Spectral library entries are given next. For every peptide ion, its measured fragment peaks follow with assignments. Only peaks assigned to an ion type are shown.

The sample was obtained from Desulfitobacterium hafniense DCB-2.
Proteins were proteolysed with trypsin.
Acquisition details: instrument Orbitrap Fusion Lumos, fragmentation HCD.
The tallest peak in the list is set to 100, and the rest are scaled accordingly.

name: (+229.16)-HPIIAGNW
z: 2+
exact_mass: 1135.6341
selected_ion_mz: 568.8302
m/z (Th);Intensity;assignment
932.556;6.5;b_7+
904.562;2.6;a_7+
818.513;7.4;b_6+
761.492;8.3;b_5+
690.455;20.0;b_4+
662.460;7.9;a_4+
577.371;51.0;b_3+
549.375;14.7;a_3+
464.286;11.5;b_2+
381.250;4.0;b_5++
367.232;100.0;b_1+
359.138;3.6;y_3-NH3+
345.732;9.7;b_4++
339.237;20.6;a_1+
324.231;2.9;internal PII
319.143;3.5;y_2+
302.116;9.3;y_2-NH3+
243.111;3.6;internal AGN
242.152;3.1;internal IAG
230.172;48.4;tag ion
211.146;7.5;internal PI
205.099;12.4;y_1+
185.130;4.7;internal IA
183.151;19.0;internal PI-CO
172.073;3.0;internal GN
159.093;69.0;immonium W
157.135;3.0;internal IA-CO
110.072;16.0;immonium H
Confidence in the match: near certain